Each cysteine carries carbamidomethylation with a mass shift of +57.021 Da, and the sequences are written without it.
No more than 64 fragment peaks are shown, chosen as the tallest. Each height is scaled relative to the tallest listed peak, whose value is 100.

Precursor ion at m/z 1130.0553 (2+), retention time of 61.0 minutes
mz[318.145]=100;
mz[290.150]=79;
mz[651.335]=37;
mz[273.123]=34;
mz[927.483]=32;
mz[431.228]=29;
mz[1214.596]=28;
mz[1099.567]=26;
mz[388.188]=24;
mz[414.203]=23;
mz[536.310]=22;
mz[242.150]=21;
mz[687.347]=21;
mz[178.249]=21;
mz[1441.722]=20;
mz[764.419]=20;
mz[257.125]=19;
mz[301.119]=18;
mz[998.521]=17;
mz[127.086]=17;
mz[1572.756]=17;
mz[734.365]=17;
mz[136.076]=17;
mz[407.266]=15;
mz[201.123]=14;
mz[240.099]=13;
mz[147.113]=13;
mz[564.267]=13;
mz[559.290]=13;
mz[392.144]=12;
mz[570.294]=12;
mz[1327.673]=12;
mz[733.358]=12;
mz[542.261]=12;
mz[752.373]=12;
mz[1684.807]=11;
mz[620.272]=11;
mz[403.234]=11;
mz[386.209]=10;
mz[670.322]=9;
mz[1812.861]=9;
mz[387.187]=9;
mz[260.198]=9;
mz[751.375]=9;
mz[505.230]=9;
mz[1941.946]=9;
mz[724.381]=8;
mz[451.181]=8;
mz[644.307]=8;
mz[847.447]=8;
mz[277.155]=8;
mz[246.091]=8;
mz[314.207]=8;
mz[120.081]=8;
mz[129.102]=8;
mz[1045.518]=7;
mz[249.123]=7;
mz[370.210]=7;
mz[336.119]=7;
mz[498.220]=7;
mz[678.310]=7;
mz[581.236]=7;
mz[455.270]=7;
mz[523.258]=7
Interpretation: (+26)-QYLQQMNIDTAYIDEFIK, probability 0.80
Explained peaks:
mz,ion
120.081,F immonium
127.086,a1
129.102,y1-H2O
136.076,Y immonium
147.113,y1
242.150,int(LQ)
246.091,int(MN)
257.125,int(QQ)
260.198,y2
277.155,int(YL)
290.150,a2
301.119,b2-NH3
318.145,b2
370.210,int(LQQ)
392.144,int(DEF)
403.234,a3
407.266,y3
414.203,b3-NH3
431.228,b3
451.181,int(DTAY)
505.230,int(IDEF)
536.310,y4
542.261,b4-NH3
559.290,b4
651.335,y5
670.322,b5-NH3
687.347,b5
764.419,y6
927.483,y7
998.521,y8
1045.518,b8
1099.567,y9
1214.596,y10
1327.673,y11
1441.722,y12
1572.756,y13

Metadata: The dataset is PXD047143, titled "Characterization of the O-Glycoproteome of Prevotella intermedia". The specimen is from Prevotella intermedia ATCC 25611 = DSM 20706. Conditions of this sample: strain: ATCC 25611. Protein digestion was performed with trypsin. Spectra were acquired on Orbitrap Fusion Lumos.